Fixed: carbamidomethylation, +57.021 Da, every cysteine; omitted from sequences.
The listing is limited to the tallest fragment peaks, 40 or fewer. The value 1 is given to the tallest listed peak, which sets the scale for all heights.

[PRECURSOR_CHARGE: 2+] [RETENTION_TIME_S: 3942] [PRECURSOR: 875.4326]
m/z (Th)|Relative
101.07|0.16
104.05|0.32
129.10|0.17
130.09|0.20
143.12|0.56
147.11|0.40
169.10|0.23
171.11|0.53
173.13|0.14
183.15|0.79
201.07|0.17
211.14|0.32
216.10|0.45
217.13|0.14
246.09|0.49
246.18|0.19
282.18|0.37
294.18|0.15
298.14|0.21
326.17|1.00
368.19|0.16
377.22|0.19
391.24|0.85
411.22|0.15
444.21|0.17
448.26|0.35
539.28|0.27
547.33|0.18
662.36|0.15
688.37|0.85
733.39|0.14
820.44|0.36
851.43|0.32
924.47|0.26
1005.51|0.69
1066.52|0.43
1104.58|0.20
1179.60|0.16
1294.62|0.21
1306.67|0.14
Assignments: 147.11 = y1 | 294.18 = y2 | 391.24 = y3 | 688.37 = y6 | 851.43 = y7 | 1066.52 = y9 | 1179.60 = y10 | 1294.62 = y11 | 246.09 = b2 | 129.10 = y1-H2O | 130.09 = y1-NH3 | 298.14 = int. PAE | 326.17 = int. PLD | 444.21 = int. DLSQ | 101.07 = imm. Q | 104.05 = imm. M
Suggested sequence: MNPLDLSQYPAEPFK
Confidence: 99%
Could also be: none found
Formula: C80H120N18O24S
Calculated monoisotopic mass: 1748.8444 Da
Intensity explained: 46%
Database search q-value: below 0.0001
From protein: Tyrosine phenol-lyase (tpl, A0A0B7GY79)
Residues: 1-15
Residues whose order the peaks leave open: M1-N2, P3-L4, S7-Q8, P10-E12
Probable co-eluting peptide: GLSQPIAEQPALLTTVGQSADVAMVK/3 at m/z 875.47, with 171.11 = b2 | 246.18 = y2 | 377.22 = y3 | 448.26 = y4 | 547.33 = y5 | 662.36 = y6 | 733.39 = y7 | 924.47 = b9 | 1005.51 = y10 | 1104.58 = y11 | 1306.67 = y13

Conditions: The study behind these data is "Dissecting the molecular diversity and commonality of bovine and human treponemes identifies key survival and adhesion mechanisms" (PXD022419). The sample: material: cell pellet. The proteins were cleaved with trypsin. Data acquired on Q Exactive.